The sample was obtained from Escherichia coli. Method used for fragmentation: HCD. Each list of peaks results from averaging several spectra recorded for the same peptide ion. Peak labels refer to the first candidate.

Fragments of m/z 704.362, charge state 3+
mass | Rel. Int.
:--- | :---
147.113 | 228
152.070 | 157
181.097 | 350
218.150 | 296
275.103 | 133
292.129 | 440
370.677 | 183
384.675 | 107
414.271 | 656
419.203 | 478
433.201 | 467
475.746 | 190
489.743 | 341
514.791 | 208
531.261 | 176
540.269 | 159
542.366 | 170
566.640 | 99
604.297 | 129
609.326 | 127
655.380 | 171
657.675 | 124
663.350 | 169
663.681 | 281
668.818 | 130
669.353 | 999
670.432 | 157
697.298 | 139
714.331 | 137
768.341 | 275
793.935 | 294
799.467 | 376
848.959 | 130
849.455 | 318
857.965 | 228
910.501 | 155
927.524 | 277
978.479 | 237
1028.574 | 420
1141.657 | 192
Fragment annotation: 147.113 y1 +K; 218.150 y2 +A; 414.271 y4 +PV; 542.366 y5 +K; 799.467 y7 +EQ; 927.524 y8 +Q; 1028.574 y9 +T; 514.791 y9^2; 1141.657 y10 +L; 655.380 y12^2 +AP; 292.129 b2 +YQ; 275.103 b2-17
First choice: YQQHGM[Carbamidomethyl]APLTQEQKPVAK 0.65; else YQQH[Carbamidomethyl]GMAPLTQEQKPVAK 0.30
Localization is not certain.
Taxon: Escherichia coli